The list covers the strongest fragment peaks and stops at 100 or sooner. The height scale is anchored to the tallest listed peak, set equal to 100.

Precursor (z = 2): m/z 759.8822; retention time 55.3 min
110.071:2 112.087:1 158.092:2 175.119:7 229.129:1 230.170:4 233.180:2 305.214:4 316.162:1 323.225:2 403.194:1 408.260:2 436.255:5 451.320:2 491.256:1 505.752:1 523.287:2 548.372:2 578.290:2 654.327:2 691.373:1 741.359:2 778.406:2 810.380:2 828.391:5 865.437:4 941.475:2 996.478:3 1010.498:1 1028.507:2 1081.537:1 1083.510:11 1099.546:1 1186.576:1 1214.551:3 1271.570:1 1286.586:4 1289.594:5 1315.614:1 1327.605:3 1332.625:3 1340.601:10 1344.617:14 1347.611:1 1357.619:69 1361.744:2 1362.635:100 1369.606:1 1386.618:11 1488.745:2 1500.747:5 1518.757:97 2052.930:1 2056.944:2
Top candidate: [TMTpro]-MSMSSISASSAR
Conf.: 99%
Modified residues: a TMTpro tag on the N-terminus
Share of listed intensity explained: 40%
Bonds covered: 10 of 11
From protein: Serine/threonine-protein kinase 32C (Stk32c, D4A3D9)
Protein positions: 68-79
Precursor neutral mass: 1517.750 Da
Fragment assignments: R-NH3 immonium (112.087), y1-NH3 (158.092), y1 (175.119), y2-NH3 (229.129), cleaved tag (305.214), y3-NH3 (316.162), y4-NH3 (403.194), a1 (408.260), b1 (436.255), y5 (491.256), b2 (523.287), y6 (578.290), b3 (654.327), y7 (691.373), b4 (741.359), y8 (778.406), b5-H2O (810.380), b5 (828.391), y9 (865.437), b6 (941.475), y10 (996.478), b7-H2O (1010.498), b7 (1028.507), b8-H2O (1081.537), y11 (1083.510), b8 (1099.546), b9 (1186.576), p (1518.757)

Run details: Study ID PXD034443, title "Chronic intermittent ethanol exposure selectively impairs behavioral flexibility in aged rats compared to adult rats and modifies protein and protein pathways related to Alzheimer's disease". Taxon: Rattus norvegicus. Sample conditions: material: hippocampus; time: young adult (8 weeks old at start); tmt mix: ethanol gavage and water gavage rats; fraction: 8. Peptides were produced with trypsin as the protease. MS instrument: Q Exactive HF.